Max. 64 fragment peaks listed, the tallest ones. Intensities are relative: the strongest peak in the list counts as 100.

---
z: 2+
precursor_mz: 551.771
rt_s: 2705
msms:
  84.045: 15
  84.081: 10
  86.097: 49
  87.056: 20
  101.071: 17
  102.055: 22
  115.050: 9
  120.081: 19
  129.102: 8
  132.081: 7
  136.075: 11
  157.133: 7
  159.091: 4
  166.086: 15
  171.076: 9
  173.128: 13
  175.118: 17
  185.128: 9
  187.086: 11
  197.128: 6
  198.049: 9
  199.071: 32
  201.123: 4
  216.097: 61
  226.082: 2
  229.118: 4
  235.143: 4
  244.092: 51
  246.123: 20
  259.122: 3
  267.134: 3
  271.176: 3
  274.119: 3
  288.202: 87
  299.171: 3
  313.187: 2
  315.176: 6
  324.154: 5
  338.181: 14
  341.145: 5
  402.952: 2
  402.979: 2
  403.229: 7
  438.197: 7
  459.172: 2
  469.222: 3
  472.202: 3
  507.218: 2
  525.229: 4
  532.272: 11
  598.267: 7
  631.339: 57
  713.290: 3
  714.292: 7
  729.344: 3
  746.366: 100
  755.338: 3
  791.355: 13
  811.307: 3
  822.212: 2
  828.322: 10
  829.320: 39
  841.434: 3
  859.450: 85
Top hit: (+57.02)-GEIDVEDLR
Assignment confidence: leaning
Next best: GE(+57.02)IDVEDLR [doubtful]
Positional isomers that this scan does not fully resolve.
Measured neutral mass: 1101.527 Da
Assignments, assuming the first: 84.045 -> imm(E-H2O), 86.097 -> imm(L/I), 87.056 -> a1, 102.055 -> imm(E), 115.050 -> b1, 175.118 -> y1, 201.123 -> internal ID-CO, 216.097 -> a2, 226.082 -> b2-H2O, 229.118 -> internal ID, 244.092 -> b2, 271.176 -> y2-NH3, 288.202 -> y2, 403.229 -> y3, 459.172 -> internal DVED, 472.202 -> b4, 532.272 -> y4, 631.339 -> y5, 729.344 -> y6-NH3, 746.366 -> y6, 841.434 -> y7-H2O, 859.450 -> y7

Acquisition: Source species: Schistosoma mansoni. Dissected worm fragments were sonicated, denatured with RapiGest, reduced, alkylated and trypsin-digested; 700 ng of peptides per run were separated over a 90 min gradient on a Q Exactive HF in positive mode with Top16 DDA. The proteins underwent trypsin digestion. The mass spectrometer used for acquisition was Q Exactive HF.